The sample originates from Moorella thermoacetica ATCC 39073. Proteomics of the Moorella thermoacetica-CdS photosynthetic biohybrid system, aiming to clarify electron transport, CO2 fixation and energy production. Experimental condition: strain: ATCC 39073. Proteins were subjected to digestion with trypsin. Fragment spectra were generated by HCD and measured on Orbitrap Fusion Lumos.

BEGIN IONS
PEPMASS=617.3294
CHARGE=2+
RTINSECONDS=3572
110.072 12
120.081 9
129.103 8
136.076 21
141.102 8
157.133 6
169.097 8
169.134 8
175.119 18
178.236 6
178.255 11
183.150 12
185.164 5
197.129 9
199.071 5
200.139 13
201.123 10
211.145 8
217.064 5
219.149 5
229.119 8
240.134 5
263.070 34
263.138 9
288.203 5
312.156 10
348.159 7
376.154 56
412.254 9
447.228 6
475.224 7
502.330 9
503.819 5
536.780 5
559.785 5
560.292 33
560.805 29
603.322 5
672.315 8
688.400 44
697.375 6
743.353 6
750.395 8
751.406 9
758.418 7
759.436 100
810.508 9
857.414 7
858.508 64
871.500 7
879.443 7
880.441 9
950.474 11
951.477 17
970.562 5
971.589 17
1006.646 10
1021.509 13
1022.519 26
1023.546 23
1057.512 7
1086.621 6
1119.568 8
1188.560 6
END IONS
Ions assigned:
- 175.119: y1
- 199.071: b2-CH4SO
- 201.123: internal DL-CO
- 229.119: internal DL
- 263.070: b2
- 288.203: y2
- 312.156: b3-CH4SO
- 348.159: a3
- 376.154: b3
- 447.228: a4
- 475.224: b4
- 502.330: y4
- 688.400: y6
- 759.436: y7
- 858.508: y8
- 971.589: y9
- 1086.621: y10
Match: M[+15.9949]DLVAGETLIR
Assignment confidence: 99%
Other possibilities: nothing close
Mods: oxidation on M1
Elemental formula: C52H92N14O18S
Mass error: +0.6 ppm
Cleavages seen: 8 of 10
Order taken from the database: G6-E7, T8-L9